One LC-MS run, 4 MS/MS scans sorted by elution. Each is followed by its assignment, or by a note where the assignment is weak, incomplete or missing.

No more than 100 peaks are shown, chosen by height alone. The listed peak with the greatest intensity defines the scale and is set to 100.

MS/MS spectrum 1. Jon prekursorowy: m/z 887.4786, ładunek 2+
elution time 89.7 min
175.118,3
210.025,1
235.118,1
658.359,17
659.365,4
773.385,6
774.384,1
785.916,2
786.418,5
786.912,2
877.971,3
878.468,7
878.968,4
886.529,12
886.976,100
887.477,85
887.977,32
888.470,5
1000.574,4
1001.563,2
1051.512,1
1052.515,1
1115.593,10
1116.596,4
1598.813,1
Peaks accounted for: {"886.976": "prec^2+", "887.477": "prec^2+ iso1", "887.977": "prec^2+ iso2", "658.359": "y5", "1115.593": "b11", "878.468": "prec-NH3^2+", "773.385": "y6", "888.470": "prec^2+ iso3", "1116.596": "b11 iso1", "878.968": "prec-NH3^2+ iso1", "1000.574": "b10", "659.365": "y5 iso1", "877.971": "prec-H2O^2+", "175.118": "y1", "774.384": "y6 iso1", "1598.813": "b15"}
Best match: ATTTLGVKLDDPTRER at M+1 0.60

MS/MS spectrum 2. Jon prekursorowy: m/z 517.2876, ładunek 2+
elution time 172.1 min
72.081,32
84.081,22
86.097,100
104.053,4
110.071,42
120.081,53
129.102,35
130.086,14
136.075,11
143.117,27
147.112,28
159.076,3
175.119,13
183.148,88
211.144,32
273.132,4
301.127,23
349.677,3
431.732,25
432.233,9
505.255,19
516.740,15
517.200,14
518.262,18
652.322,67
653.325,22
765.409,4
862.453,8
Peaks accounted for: {"86.097": "immonium L/I", "183.148": "int(LP-CO)", "652.322": "y5", "120.081": "immonium F", "211.144": "int(LP)", "143.117": "a2", "431.732": "y7^2+", "653.325": "y5 iso1", "505.255": "y4", "175.119": "y1", "432.233": "y7^2+ iso1", "862.453": "y7", "765.409": "y6"}
Best match: GLPIFGIC(cam)R at M+1 0.99

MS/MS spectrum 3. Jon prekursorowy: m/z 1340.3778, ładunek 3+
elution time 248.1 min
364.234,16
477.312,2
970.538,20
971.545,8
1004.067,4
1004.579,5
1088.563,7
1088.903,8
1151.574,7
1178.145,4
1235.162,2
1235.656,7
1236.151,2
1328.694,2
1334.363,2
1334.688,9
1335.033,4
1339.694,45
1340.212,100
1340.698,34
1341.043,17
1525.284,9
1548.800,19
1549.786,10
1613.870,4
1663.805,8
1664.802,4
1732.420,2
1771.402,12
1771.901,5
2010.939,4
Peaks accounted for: {"1339.694": "prec^3+", "970.538": "b8", "364.234": "b3", "971.545": "b8 iso1", "1663.805": "y15", "2010.939": "y18", "1664.802": "y15 iso1", "1004.067": "b18^2+", "477.312": "b4"}
Best match: LLHIHENIPGVLSEINKVFAENGINISGQFLQTDEK at M+2 0.60

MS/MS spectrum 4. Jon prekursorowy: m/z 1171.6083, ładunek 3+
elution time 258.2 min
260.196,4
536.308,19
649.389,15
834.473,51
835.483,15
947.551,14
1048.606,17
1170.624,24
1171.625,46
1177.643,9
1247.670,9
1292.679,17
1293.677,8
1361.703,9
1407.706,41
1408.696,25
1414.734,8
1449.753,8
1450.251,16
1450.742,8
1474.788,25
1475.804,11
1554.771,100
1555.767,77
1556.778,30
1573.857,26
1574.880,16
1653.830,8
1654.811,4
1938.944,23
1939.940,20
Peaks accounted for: {"1554.771": "y13", "1555.767": "y13 iso1", "834.473": "y7", "1407.706": "y12", "1556.778": "y13 iso2", "1573.857": "b15", "1474.788": "b14", "1938.944": "y17", "1939.940": "y17 iso1", "536.308": "y4", "1292.679": "y11", "1048.606": "y9", "1450.251": "y26^2+ iso1", "649.389": "y5", "835.483": "y7 iso1", "947.551": "y8", "1475.804": "b14 iso1", "1177.643": "y10", "1361.703": "b13", "1247.670": "b12", "1653.830": "y14", "1450.742": "y26^2+ iso2", "1293.677": "y11 iso1", "1449.753": "y26^2+", "260.196": "y2"}
Best match: INEGTVAAIQHINIVGNNVFDDETLGQLFELK at M+1 0.98

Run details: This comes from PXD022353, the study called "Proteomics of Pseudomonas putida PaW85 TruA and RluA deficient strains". The sample under study is from Pseudomonas putida KT2440. Recorded for this sample: strain: PaW85 (KT2440 isogenic); material: whole cells; genotype: wild type; medium: M9 glucose + casamino acids; time: mid-log phase. Proteins were proteolysed with trypsin. The measurements were made on LTQ Orbitrap XL.